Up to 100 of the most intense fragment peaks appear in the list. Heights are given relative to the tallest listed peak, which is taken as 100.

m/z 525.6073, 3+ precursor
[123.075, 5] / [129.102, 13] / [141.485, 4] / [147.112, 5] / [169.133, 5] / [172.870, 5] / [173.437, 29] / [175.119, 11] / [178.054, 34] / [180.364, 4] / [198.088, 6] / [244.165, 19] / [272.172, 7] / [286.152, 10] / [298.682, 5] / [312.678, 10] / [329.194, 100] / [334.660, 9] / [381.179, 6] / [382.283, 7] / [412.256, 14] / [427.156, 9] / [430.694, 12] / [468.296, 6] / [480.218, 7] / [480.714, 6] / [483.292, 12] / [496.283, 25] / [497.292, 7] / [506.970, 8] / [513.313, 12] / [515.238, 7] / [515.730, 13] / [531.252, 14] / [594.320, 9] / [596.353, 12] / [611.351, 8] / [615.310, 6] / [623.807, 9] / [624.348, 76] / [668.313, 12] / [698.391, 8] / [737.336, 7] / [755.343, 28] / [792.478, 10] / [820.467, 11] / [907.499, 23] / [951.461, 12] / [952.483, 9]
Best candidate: [+42.0106]-SRPLQPVSHSDPGR, almost certain, 99%
Modifications: acetylation on the N-terminus
Molecular formula: C66H107N23O22
Explained intensity: 57%
Bonds covered: 8 of 13
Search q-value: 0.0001
Protein: Testis expressed gene 21 (Tex21, Q9R0U9)
Taxon: Mus musculus
Observed mass: 1573.800 Da
Fragment ions: y_1 (175.119), y_3 (329.194), y_5 (531.252), y_6 (668.313), y_6++ (334.660), y_7 (755.343), y_9 (951.461), b_2 (286.152), b_4 (496.283), b_5 (624.348), b_5++ (312.678), b_7 (820.467), b_8 (907.499), b_11++ (623.807), y_7-H2O (737.336), a_4 (468.296), a_5 (596.353), a_7 (792.478), internal SHSD (427.156)

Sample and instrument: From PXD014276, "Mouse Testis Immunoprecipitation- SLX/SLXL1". Source species: Mus musculus. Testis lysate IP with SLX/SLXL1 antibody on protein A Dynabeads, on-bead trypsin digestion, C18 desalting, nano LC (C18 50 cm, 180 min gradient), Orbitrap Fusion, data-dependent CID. Sample details: material: testis lysate; treatment: SLX/SLXL1 antibody immunoprecipitation. Enzymatic digestion was performed using trypsin. The data were collected using HCD fragmentation.